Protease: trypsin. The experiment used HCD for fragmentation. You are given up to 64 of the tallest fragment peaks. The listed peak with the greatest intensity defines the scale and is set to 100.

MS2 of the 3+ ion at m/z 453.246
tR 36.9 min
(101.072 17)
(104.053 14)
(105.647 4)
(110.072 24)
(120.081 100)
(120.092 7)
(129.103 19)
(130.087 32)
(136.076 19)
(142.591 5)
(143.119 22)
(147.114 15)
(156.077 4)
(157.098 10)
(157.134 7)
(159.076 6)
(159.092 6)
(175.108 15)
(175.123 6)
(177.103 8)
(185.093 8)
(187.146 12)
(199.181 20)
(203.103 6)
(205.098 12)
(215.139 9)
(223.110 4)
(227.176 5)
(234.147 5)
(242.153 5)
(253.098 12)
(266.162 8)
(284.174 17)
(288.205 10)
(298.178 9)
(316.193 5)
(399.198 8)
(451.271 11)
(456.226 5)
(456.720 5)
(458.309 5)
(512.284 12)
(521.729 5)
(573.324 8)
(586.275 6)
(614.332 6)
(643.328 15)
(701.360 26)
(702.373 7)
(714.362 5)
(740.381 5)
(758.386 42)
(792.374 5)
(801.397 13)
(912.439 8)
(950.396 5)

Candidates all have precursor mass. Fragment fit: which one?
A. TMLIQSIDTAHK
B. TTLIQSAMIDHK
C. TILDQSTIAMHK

Candidate B: TTLIQSAMIDHK.

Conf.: very high, 99%
Labelled peaks:
m/z 101.07: imm(Q)
m/z 104.05: imm(M)
m/z 110.07: imm(H)
m/z 129.10: y1-H2O
m/z 130.09: y1-NH3
m/z 142.59: y2 2+
m/z 147.11: y1
m/z 175.11: a2
m/z 185.09: b2-H2O
m/z 203.10: b2
m/z 266.16: y2-H2O
m/z 284.17: y2
m/z 298.18: b3-H2O
m/z 316.19: b3
m/z 399.20: y3
m/z 456.23: y8-H2O 2+
m/z 456.72: y8-NH3 2+
m/z 512.28: y4
m/z 643.33: y5
m/z 714.36: y6
m/z 801.40: y7
m/z 912.44: y8-NH3